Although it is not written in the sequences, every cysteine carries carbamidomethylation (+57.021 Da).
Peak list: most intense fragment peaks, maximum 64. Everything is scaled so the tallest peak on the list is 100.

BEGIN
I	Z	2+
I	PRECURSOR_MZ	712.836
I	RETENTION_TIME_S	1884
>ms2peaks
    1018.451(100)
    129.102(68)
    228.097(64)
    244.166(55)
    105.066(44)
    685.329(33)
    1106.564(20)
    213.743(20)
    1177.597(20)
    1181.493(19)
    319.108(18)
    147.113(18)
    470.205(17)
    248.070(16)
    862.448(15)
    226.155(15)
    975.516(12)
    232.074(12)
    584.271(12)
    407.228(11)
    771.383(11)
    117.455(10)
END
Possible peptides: {"SCAMLSRPDYPK": "very high, 99%"}
Modifications: only the fixed ones | Elemental formula: C60H97N17O19S2 | Theoretical neutral mass: 1423.6588 Da | Share of listed intensity explained: 65% | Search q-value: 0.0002 | Protein: Lysophospholipase (SAMN04488557_0571, A0A1I7MWI5)
Assignments: 129.102 y1-H2O | 147.113 y1 | 226.155 y2-H2O | 232.074 int CA | 244.166 y2 | 248.070 b2 | 319.108 b3 | 407.228 y3 | 862.448 y7 | 975.516 y8 | 1018.451 b9 | 1106.564 y9 | 1177.597 y10 | 1181.493 b10

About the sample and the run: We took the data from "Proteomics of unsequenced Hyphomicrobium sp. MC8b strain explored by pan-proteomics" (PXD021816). Species: Hyphomicrobium sp. MC8b. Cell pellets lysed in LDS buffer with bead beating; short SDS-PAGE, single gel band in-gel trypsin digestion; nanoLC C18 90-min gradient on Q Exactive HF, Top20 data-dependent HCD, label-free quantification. Sample conditions: strain: MC8b; material: cells; medium: mineral minimal medium; time: exponential phase; genome: PRJEB40967. Protease: trypsin. MS used: Q Exactive HF.